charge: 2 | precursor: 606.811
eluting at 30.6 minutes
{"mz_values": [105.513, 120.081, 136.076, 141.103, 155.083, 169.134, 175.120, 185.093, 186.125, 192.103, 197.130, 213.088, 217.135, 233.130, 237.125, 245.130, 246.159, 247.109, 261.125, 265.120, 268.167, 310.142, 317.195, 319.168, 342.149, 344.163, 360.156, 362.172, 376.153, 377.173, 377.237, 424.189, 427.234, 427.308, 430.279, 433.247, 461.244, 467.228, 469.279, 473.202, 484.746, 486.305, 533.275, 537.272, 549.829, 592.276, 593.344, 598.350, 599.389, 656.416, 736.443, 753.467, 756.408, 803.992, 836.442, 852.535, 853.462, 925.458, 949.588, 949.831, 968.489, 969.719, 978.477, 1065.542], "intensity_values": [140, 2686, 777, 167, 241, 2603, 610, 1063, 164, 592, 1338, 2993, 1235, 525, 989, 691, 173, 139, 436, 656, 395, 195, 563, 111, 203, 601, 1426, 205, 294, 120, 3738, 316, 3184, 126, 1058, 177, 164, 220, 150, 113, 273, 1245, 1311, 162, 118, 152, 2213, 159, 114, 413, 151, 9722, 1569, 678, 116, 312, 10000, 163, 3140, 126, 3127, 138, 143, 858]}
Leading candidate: FPDPYYIAAR (secure)
Modifications: none | Chemical formula: C59H81N13O15 | Calculated monoisotopic mass: 1211.5975 Da | Explained intensity: 56% | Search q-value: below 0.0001 | Precursor neutral mass: 1211.607 Da
Fragment assignments: 175.120 y1 | 246.159 y2 | 317.195 y3 | 430.279 y4 | 593.344 y5 | 756.408 y6 | 853.462 y7 | 427.234 y7(2+) | 968.489 y8 | 484.746 y8(2+) | 1065.542 y9 | 533.275 y9(2+) | 245.130 b2 | 360.156 b3 | 836.442 y7-17 | 342.149 b3-18 | 217.135 a2 | 185.093 internal-PD-28 | 213.088 internal-PD | 233.130 internal-PY-28 | 261.125 internal-PY | 310.142 internal-PDP | 376.153 internal-DPY | 424.189 internal-PYY | 473.202 internal-PDPY | 537.272 internal-PYYI | 120.081 F immonium | 136.076 Y immonium
Probable co-eluting peptide: YTPVPGIPTLR, 2+, precursor 607.36. Ions: 265.120 b2 | 362.172 b3 | 461.244 b4 | 486.305 y4 | 599.389 y5 | 656.416 y6 | 753.467 y7 | 852.535 y8 | 949.588 y9

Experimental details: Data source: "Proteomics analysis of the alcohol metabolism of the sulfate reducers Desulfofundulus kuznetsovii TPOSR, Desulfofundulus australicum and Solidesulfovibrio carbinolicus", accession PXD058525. Digestion protease: trypsin. How were the spectra acquired? On Orbitrap Exploris 480, using HCD.